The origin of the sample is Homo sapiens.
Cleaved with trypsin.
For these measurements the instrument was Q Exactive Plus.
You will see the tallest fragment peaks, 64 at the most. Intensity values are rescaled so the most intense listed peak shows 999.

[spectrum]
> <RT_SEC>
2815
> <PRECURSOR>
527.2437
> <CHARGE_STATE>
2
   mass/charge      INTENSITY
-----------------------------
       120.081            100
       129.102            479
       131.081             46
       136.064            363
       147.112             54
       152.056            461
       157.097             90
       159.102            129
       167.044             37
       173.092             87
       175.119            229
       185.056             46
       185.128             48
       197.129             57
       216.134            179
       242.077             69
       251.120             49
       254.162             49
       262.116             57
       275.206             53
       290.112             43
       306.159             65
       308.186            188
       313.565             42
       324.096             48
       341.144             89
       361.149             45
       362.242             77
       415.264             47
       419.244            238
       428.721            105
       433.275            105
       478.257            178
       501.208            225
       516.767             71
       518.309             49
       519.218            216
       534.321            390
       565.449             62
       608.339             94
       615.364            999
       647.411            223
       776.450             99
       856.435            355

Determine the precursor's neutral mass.
1052.473 Da, found by subtracting 1.00728 from the m/z and multiplying the difference by 2.

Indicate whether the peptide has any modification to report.
Yes; phosphorylation on S3.

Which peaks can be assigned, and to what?
m/z 615.36: y5+
m/z 129.10: a2+
m/z 856.44: y8-H3PO4+
m/z 419.24: y3+
m/z 175.12: y1+
m/z 308.19: y5++
m/z 478.26: p-H3PO4++
m/z 428.72: y8-H3PO4++
m/z 157.10: b2+
m/z 341.14: b4-H3PO4+
m/z 306.16: y2+
m/z 197.13: int PV
m/z 518.31: y4+
m/z 324.10: b3+

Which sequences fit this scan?
VGS[Phospho]DPVLMR (almost certain, 99%)

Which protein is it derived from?
E3 ubiquitin-protein ligase CBL-B (CBLB, Q13191), residues 632 to 640.